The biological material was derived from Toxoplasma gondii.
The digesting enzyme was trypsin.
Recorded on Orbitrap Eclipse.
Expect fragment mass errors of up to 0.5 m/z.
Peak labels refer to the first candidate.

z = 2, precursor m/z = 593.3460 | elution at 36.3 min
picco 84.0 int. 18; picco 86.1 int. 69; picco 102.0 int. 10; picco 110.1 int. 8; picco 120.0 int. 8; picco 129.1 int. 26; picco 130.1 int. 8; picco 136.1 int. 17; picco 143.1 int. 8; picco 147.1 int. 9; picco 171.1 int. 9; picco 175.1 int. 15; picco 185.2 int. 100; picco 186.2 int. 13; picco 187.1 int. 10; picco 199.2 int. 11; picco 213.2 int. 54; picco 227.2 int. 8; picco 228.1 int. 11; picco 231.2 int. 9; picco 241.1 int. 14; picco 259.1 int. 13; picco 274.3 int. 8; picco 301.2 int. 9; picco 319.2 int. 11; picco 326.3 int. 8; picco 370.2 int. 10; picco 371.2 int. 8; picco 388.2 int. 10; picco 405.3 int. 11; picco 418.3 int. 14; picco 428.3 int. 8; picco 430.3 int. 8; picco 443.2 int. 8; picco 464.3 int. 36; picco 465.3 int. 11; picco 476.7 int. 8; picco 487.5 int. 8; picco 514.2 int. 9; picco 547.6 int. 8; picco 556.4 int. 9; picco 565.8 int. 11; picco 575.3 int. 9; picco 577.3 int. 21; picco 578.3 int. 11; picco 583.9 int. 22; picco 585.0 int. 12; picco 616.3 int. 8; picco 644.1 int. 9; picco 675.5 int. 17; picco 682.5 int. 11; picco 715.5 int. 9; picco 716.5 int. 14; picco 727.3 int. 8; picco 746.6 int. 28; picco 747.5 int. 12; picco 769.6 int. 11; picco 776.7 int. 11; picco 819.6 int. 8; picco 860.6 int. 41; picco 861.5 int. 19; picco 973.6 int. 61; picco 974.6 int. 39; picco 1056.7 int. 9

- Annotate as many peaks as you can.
  147.1 is y1 | 319.2 is y3 | 418.3 is y4 | 675.5 is y6 | 746.6 is y7 | 860.6 is y8 | 973.6 is y9 | 487.5 is y9^2+ | 213.2 is b2 | 326.3 is b3 | 129.1 is y1-H2O | 231.2 is y2-NH3 | 301.2 is y3-H2O | 185.2 is a2 | 86.1 is L/I immonium | 747.5 is y7 iso1 | 861.5 is y8 iso1 | 974.6 is y9 iso1

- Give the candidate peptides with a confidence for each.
  VILNAEQVATK (0.99)

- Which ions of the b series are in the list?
  b2 and b3.

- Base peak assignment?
  Peak m/z 185.2 -> a2: the first 2 residues (VI), charge 1+, minus CO.

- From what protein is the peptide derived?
  Small ribosomal subunit protein mS35 mitochondrial conserved domain-containing protein (TGME49_203620, S8F5W4), residues 347 to 357.

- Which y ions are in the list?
  y1, y3, y4, y6, y7, y8 and y9.